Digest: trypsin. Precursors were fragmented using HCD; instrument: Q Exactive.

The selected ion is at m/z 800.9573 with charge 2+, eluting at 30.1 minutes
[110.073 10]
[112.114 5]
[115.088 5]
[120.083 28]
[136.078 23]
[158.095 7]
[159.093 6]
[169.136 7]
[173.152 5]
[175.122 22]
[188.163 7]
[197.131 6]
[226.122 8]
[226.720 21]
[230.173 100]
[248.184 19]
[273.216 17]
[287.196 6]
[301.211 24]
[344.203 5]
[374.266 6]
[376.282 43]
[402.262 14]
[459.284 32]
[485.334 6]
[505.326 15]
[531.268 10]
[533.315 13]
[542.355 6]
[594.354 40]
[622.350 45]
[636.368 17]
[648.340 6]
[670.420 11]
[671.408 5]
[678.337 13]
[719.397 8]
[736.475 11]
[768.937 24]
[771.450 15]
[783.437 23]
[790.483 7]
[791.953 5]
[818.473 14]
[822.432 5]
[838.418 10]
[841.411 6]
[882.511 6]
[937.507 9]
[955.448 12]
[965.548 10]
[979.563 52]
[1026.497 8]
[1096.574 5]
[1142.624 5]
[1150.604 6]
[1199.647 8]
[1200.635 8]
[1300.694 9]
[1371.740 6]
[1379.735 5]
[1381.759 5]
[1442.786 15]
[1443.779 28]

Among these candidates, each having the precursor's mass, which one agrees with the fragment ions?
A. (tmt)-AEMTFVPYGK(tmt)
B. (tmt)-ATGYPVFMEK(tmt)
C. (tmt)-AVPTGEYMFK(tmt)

Answer: B, (tmt)-ATGYPVFMEK(tmt). b and y ion matches: 3 for A, 17 for B and 3 for C.

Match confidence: almost certain, 99%
Labelled peaks:
m/z 376.282: y1
m/z 505.326: y2
m/z 636.368: y3
m/z 783.437: y4
m/z 882.511: y5
m/z 979.563: y6
m/z 1142.624: y7
m/z 1199.647: y8
m/z 1300.694: y9
m/z 301.211: b1
m/z 402.262: b2
m/z 459.284: b3
m/z 622.350: b4
m/z 719.397: b5
m/z 818.473: b6
m/z 965.548: b7
m/z 1096.574: b8
m/z 273.216: a1
m/z 374.266: a2
m/z 594.354: a4
m/z 790.483: a6
m/z 791.953: p-H2O++
m/z 169.136: internal-PV-CO
m/z 197.131: internal-PV
m/z 344.203: internal-PVF
m/z 120.083: imm. F
m/z 136.078: imm. Y
m/z 230.173: tag ion
m/z 1200.635: y8 M+1
Looks chimeric with: (tmt)-ALAGQTNESFFTANADALSSR (3+), giving y1 175.122, b3 485.334, y5 533.315, b4 542.355, y6 648.340, b5 670.420